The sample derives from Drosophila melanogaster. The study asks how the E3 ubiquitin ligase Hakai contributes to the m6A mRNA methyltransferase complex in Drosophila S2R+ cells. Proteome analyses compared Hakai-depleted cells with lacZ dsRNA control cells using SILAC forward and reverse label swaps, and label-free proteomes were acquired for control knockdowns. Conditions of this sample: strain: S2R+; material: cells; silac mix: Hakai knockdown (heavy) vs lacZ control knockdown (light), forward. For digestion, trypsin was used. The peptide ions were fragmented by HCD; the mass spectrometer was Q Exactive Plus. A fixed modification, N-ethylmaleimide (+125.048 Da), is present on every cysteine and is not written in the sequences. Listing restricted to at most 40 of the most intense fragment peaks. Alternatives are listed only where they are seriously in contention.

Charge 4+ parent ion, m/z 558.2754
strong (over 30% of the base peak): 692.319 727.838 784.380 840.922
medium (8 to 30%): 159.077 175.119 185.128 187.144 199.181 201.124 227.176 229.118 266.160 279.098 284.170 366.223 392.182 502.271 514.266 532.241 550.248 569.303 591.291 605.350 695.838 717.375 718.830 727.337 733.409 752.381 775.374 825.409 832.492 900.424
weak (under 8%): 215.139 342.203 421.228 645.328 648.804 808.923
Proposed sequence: GTYDIIIASDEHHM[+15.9949]EK[+8.0142]PGGK[+8.0142] - 90%
Elemental formula: C83[13C]12H148N22[15N]4O33S | Calculated mass: 2229.0707 Da | Share of listed intensity explained: 74% | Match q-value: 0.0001 | Protein: Probable ATP-dependent RNA helicase DDX56 (Ddx56, Q9VRI0) | Location: 307-326 | Measured neutral mass: 2229.072 Da | Order not fixed by the main ion series: G1-T2, Y3-I5, E11-K16, P17-K20
Fragment assignments: y(4) 366.223 | y(10)²⁺ 591.291 | y(11)²⁺ +D 648.804 | y(12)²⁺ +S 692.319 | y(13)²⁺ +A 727.838 | y(14)²⁺ +I 784.380 | y(15)²⁺ +I 840.922 | b(2) +GT 159.077 | b(5) +YDI 550.248 | y(13)-CH4SO²⁺ 695.838 | y(13)-H2O²⁺ 718.830 | y(14)-CH4SO²⁺ 752.381 | y(14)-H2O²⁺ 775.374 | y(15)-CH4SO²⁺ 808.923 | b(5)-H2O 532.241 | b(6)-H2O 645.328 | int IA 185.128 | int II-CO 199.181 | int DI-CO 201.124 | int II 227.176 | int DI 229.118 | int EK[+8.0142] 266.160 | int YD 279.098 | int DII 342.203 | int YDI 392.182